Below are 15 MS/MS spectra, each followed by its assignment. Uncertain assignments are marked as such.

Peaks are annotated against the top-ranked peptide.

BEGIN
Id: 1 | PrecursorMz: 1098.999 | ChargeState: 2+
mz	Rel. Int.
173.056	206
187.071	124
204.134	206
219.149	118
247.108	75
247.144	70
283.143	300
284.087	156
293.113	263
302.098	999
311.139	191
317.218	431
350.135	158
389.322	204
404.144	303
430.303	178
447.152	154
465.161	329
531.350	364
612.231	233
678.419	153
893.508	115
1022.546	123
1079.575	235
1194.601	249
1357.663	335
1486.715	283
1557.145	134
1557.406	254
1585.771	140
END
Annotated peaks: nothing assigned
Leading candidate: no reliable match

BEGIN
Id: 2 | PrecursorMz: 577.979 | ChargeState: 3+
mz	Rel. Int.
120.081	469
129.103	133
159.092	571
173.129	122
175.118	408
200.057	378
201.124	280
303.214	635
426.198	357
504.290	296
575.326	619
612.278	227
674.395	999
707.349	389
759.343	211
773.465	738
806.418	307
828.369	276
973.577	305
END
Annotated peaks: [(175.118, "y1+ +R"), (303.214, "y2+ +K"), (504.290, "y4+ +SN"), (575.326, "y5+ +A"), (674.395, "y6+ +V"), (773.465, "y7+ +V"), (973.577, "y9+ +SI"), (426.198, "b4+"), (612.278, "b5+ +W"), (759.343, "b6+ +F"), (828.369, "b7-H2O+"), (173.129, "SI-CO internal"), (201.124, "SI internal"), (120.081, "F immonium"), (159.092, "W immonium")]
Leading candidate: (+26)-LNGDWFSIVVASNKR
Match probability: 90%
Cleavages seen: 9 of 14 | Order taken from the database: L1-D4, S7-I8, S12-N13

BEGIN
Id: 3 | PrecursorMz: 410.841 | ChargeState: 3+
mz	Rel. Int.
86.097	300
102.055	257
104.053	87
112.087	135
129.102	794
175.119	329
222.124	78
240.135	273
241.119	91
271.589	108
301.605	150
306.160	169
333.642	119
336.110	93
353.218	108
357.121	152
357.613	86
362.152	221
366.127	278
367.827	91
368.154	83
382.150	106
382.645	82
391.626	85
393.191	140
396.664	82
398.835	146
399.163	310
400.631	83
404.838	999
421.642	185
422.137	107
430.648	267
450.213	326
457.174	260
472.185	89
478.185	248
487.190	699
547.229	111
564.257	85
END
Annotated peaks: [(175.119, "y1+ +R"), (306.160, "y2+ +M"), (393.191, "y3+ +S"), (450.213, "y4+ +G"), (564.257, "y5+ +N"), (430.648, "y7++ +E(ca)E"), (487.190, "y8++ +I"), (367.827, "y9+++ +K"), (547.229, "y5-NH3+"), (421.642, "y7-H2O++"), (422.137, "y7-NH3++"), (478.185, "y8-H2O++"), (240.135, "b2-H2O+"), (241.119, "b2-NH3+"), (353.218, "b3-H2O+"), (382.150, "b6-H2O++"), (382.645, "b6-NH3++"), (102.055, "a1+"), (404.838, "prec-H2O+++"), (86.097, "L/I immonium"), (104.053, "M immonium"), (112.087, "R-NH3 immonium")]
Leading candidate: EKIEENGSMR and a calcium ion in place of two protons (+37.947 Da), position not fixed by the fragments
Match probability: 90%

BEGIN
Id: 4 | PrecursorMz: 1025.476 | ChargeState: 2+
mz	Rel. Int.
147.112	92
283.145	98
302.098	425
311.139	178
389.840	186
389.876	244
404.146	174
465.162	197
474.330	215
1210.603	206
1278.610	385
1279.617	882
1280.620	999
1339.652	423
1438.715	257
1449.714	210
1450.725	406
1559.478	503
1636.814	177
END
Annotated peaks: [(147.112, "y1+ +K"), (474.330, "y4+ +TIL"), (1210.603, "y11+"), (1339.652, "y12+ +E"), (1438.715, "y13+ +V"), (302.098, "b3+ +DGE"), (465.162, "b4+ +Y")]
Leading candidate: DGEYFVEYD(-h2o)GGNTFTILK
Match probability: 25%
Other candidates: DGEYFVEYDGGNT(-h2o)FTILK (10%)

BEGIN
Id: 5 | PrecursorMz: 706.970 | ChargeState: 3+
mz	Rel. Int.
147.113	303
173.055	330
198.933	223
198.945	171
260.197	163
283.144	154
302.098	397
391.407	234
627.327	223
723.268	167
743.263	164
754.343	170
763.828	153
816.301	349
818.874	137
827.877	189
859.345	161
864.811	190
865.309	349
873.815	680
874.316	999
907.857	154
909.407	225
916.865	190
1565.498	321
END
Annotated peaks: [(147.113, "y1+ +K"), (260.197, "y2+ +L"), (754.343, "y13++"), (827.877, "y14++ +F"), (909.407, "y15++ +Y"), (173.055, "b2+ +DG"), (302.098, "b3+ +E"), (818.874, "y14-H2O++")]
Leading candidate: DGEYFVEYDGGNTFNILK with a calcium ion in place of two protons (+37.947 Da) (unlocalised)
Match probability: 40%

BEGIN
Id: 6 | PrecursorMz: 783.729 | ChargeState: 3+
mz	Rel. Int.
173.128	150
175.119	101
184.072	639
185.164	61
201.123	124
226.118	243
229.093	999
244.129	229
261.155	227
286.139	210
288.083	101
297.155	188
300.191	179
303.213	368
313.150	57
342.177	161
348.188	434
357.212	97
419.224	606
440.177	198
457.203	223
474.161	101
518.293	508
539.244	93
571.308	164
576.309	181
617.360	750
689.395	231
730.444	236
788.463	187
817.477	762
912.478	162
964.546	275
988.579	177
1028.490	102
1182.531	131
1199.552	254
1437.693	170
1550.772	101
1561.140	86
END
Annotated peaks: [(576.309, "y10++"), (1437.693, "y13+ +NGD"), (1550.772, "y14+ +L"), (229.093, "b2+ +(cam)-GN"), (342.177, "b3+ +L"), (457.203, "b4+ +D"), (912.478, "b8+"), (244.129, "y2-H2O+"), (357.212, "y7-H2O++"), (440.177, "b4-NH3+"), (539.244, "b5-NH3+"), (300.191, "SIV internal")]
Leading candidate: (cam)-GNLDVDKLNGDWFSIVVASDK
Match probability: 40%

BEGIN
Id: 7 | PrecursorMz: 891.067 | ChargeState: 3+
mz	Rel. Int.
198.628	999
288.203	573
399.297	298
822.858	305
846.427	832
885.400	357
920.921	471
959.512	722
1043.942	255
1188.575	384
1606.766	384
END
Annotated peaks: [(288.203, "y2+ +LR"), (846.427, "y7+"), (959.512, "y8+ +I"), (822.858, "y14++"), (920.921, "y16++ +PV"), (1043.942, "y18++ +DM")]
Leading candidate: ESGPTLDMPVPSSFNDITQEAELR with a calcium ion in place of two protons (+37.947 Da) (unlocalised)
Match probability: 40%

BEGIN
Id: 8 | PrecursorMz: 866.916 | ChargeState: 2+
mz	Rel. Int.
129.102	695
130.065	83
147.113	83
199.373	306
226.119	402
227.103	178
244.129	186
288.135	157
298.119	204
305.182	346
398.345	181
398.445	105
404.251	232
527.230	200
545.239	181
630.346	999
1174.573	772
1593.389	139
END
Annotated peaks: [(147.113, "y1+ +K"), (305.182, "y3+ +SA"), (404.251, "y4+ +V"), (630.346, "y6+ +PE"), (1174.573, "y11+"), (129.102, "y1-H2O+"), (298.119, "b2-H2O+"), (288.135, "a2+"), (227.103, "PE internal"), (244.129, "DK internal"), (545.239, "PSC(cam)TV internal")]
Leading candidate: EWDKPSC(cam)TVPEVSAK
Match probability: 90%
Cleavages seen: 5 of 14 | Organism: Rattus norvegicus | Order taken from the database: E1-K4, P5-V9, P10-E11, S13-A14

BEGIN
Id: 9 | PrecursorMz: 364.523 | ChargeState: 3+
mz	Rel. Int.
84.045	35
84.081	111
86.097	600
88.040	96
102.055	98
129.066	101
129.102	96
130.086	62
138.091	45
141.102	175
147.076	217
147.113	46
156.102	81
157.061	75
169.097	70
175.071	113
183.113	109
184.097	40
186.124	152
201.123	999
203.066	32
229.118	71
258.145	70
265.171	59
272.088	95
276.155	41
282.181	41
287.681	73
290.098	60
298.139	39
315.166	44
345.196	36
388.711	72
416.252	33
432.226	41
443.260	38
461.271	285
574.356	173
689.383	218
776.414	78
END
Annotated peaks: [(147.113, "y1+ +K"), (276.155, "y2+ +E"), (461.271, "y3+ +K(cam)"), (574.356, "y4+ +I"), (287.681, "y4++"), (689.383, "y5+ +D"), (345.196, "y5++"), (776.414, "y6+ +S"), (388.711, "y6++"), (432.226, "y7++ +S"), (229.118, "b2+ +DL"), (129.102, "y1-H2O+"), (130.086, "y1-NH3+"), (258.145, "y2-H2O+"), (443.260, "y3-H2O+"), (298.139, "b3-H2O+"), (88.040, "a1+"), (201.123, "a2+"), (147.076, "SS-CO internal"), (157.061, "SS-H2O internal"), (175.071, "SS internal"), (203.066, "SD internal"), (272.088, "SSD-H2O internal"), (290.098, "SSD internal"), (315.166, "K(cam)E internal"), (84.045, "E-H2O immonium"), (84.081, "K-NH3 immonium"), (86.097, "L/I immonium"), (102.055, "E immonium")]
Leading candidate: DLSSDIK(cam)EK
Match probability: 75%

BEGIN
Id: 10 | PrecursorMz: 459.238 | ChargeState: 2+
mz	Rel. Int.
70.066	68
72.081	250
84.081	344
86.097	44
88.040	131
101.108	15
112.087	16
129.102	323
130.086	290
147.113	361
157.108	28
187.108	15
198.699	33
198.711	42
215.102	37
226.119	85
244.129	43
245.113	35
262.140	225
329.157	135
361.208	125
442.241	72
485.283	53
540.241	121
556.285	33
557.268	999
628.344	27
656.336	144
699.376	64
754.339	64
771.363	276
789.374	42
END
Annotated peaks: [(147.113, "y1+ +K"), (262.140, "y2+ +D"), (361.208, "y3+ +V"), (329.157, "b3+ +RGN(deam)"), (442.241, "b4+ +L"), (557.268, "b5+ +D"), (656.336, "b6+ +V"), (771.363, "b7+ +D"), (129.102, "y1-H2O+"), (130.086, "y1-NH3+"), (244.129, "y2-H2O+"), (245.113, "y2-NH3+"), (540.241, "b5-NH3+"), (754.339, "b7-NH3+"), (628.344, "a6+"), (187.108, "DV-CO internal"), (215.102, "DV internal"), (72.081, "V immonium"), (84.081, "K-NH3 immonium"), (86.097, "L/I immonium"), (88.040, "D immonium"), (101.108, "K immonium"), (112.087, "R-NH3 immonium")]
Leading candidate: RGN(deam)LDVDK
Match probability: 98%
Cleavages seen: 5 of 7 | Order taken from the database: R1-N3

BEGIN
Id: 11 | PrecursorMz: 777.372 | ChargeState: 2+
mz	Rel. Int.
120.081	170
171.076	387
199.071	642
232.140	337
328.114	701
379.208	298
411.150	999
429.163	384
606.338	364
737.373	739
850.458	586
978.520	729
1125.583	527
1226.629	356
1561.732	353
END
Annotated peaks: [(232.140, "y2+ +GR"), (379.208, "y3+ +F"), (606.338, "y5+ +NL"), (737.373, "y6+ +M"), (850.458, "y7+ +L"), (978.520, "y8+ +Q"), (1125.583, "y9+ +F"), (1226.629, "y10+ +T"), (199.071, "b2+ +(+26)-DG"), (328.114, "b3+ +E"), (429.163, "b4+ +T"), (411.150, "b4-H2O+"), (171.076, "a2+"), (120.081, "F immonium")]
Leading candidate: (+26)-DGETFQLMNLFGR
Match probability: 90%
Cleavages seen: 9 of 12 | Organism: Rattus norvegicus | Order taken from the database: D1-G2, N9-L10, G12-R13

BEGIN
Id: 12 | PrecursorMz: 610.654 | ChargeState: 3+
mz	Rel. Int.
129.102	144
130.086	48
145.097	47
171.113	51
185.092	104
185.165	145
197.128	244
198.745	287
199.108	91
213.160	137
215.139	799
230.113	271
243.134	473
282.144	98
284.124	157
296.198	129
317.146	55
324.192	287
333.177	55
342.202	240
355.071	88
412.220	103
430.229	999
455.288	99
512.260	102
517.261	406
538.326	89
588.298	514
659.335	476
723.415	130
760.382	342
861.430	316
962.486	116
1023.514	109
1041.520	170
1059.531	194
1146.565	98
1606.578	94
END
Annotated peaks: [(333.177, "y3+ +GEK"), (430.229, "y4+ +P"), (517.261, "y5+ +S"), (588.298, "y6+ +A"), (659.335, "y7+ +A"), (760.382, "y8+ +T"), (861.430, "y9+ +T"), (962.486, "y10+ +T"), (1059.531, "y11+ +P"), (1146.565, "y12+ +S"), (243.134, "b2+ +EI"), (342.202, "b3+ +V"), (455.288, "b4+ +L"), (129.102, "y1-H2O+"), (130.086, "y1-NH3+"), (412.220, "y4-H2O+"), (1041.520, "y11-H2O+"), (324.192, "b3-H2O+"), (538.326, "b5-H2O+"), (215.139, "a2+"), (171.113, "PT-CO internal"), (185.092, "SP internal"), (185.165, "IV-CO internal"), (199.108, "PT internal"), (213.160, "IV internal"), (230.113, "TQ internal"), (284.124, "PGE internal"), (317.146, "TQS internal")]
Leading candidate: EIVLTQSPTTTAASPGEK
Match probability: 99%
Cleavages seen: 13 of 17 | Organism: Rattus norvegicus | Order taken from the database: E1-I2, T5-Q6, G16-K18

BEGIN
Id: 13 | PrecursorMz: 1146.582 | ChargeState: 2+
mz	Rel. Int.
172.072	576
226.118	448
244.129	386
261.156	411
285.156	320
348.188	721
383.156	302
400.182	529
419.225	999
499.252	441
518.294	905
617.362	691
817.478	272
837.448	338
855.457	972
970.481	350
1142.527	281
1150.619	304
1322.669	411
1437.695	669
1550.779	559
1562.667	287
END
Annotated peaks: [(261.156, "y2+ +NK"), (348.188, "y3+ +S"), (419.225, "y4+ +A"), (518.294, "y5+ +V"), (617.362, "y6+ +V"), (817.478, "y8+ +SI"), (1150.619, "y10+ +WF"), (1322.669, "y12+ +GD"), (1437.695, "y13+ +N(deam)"), (1550.779, "y14+ +L"), (172.072, "b2+ +GN"), (285.156, "b3+ +L"), (400.182, "b4+ +D"), (499.252, "b5+ +V"), (855.457, "b8+ +DKL"), (970.481, "b9+ +N(deam)"), (1142.527, "b11+ +GD"), (244.129, "y2-NH3+"), (383.156, "b4-NH3+"), (837.448, "b8-H2O+")]
Leading candidate: GNLDVDKLN(deam)GDWFSIVVASNK
Match probability: 99%
Cleavages seen: 14 of 20 | Order taken from the database: G1-N2, D6-K7, G10-D11, W12-F13, S14-I15, N20-K21

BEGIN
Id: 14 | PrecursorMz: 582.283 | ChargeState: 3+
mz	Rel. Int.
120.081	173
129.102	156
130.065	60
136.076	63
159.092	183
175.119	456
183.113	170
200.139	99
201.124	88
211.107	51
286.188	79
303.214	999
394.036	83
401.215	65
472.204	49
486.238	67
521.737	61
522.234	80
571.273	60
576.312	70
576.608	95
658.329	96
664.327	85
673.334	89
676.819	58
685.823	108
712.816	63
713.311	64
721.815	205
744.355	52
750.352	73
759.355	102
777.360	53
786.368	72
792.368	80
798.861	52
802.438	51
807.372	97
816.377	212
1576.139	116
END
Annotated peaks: [(175.119, "y1+ +R"), (303.214, "y2+ +K"), (673.334, "y11++"), (759.355, "y13++ +GD"), (816.377, "y14++ +N"), (286.188, "y2-NH3+"), (664.327, "y11-H2O++"), (750.352, "y13-H2O++"), (807.372, "y14-H2O++"), (211.107, "b2-NH3+"), (200.139, "a2+"), (576.608, "prec-NH3+++"), (183.113, "SI-H2O internal"), (201.124, "SI internal"), (120.081, "F immonium"), (159.092, "W immonium")]
Leading candidate: LNGDWFSIVVASDKR with a calcium ion in place of two protons (+37.947 Da); the site is not settled
Match probability: 40%

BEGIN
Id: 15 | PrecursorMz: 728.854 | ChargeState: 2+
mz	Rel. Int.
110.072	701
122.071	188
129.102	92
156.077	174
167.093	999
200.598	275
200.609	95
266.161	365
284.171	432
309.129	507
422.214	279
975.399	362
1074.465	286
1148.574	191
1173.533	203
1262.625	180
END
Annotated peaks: [(284.171, "y2+ +HK"), (1148.574, "y9+"), (1262.625, "y10+ +N"), (309.129, "b2+ +H(cam)N"), (422.214, "b3+ +L"), (975.399, "b7+"), (1074.465, "b8+ +V"), (1173.533, "b9+ +V"), (129.102, "y1-H2O+"), (266.161, "y2-H2O+"), (167.093, "a1+"), (110.072, "H immonium")]
Leading candidate: H(cam)NLYTC(cam)EVVHK
Match probability: 60%
Other candidates: (cam)-HNLYTC(cam)EVVHK (30%)

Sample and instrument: The sample was taken from Rattus norvegicus. For digestion, trypsin was used.